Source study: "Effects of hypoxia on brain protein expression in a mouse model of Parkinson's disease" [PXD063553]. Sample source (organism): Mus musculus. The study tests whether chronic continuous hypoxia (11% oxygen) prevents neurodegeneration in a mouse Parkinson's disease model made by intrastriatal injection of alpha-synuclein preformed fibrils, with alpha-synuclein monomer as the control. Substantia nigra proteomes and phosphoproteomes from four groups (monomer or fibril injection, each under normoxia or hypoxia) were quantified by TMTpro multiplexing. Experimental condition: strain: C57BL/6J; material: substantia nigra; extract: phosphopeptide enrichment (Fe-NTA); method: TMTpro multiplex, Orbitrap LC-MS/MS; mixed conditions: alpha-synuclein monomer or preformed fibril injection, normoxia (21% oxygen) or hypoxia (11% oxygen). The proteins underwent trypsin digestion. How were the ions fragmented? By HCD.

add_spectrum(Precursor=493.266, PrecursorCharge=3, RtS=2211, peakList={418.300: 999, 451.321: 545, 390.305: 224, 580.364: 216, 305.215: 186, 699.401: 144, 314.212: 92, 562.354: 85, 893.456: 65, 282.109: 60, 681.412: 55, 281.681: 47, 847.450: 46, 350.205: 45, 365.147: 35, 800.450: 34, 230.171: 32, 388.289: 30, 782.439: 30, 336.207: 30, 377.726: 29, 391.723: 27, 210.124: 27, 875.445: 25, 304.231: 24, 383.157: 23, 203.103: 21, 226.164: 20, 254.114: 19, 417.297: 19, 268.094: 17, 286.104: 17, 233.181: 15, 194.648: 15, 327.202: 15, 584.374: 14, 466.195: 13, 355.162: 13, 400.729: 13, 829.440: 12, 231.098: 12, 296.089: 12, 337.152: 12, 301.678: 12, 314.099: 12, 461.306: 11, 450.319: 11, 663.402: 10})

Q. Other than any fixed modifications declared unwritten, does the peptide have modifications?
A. Yes, list a TMTpro tag on the N-terminus, phosphorylation on S3 and a TMTpro tag on K7.

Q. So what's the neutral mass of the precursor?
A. Take the m/z, subtract 1.00728, multiply what remains by 3, and you get 1476.776 Da.

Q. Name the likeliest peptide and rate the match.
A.
1. [TMTpro]-LPS[Phospho]DTEK[TMTpro]	0.99

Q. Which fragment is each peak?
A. 203.103 int. TE-CO, 226.164 y1 2+, 231.098 int. TE, 281.681 y2-H2O 2+, 305.215 whole tag, 390.305 a1, 418.300 b1, 451.321 y1, 562.354 y2-H2O, 580.364 y2, 584.374 b3-H3PO4, 663.402 y3-H2O, 681.412 y3, 699.401 b4-H3PO4, 800.450 b5-H3PO4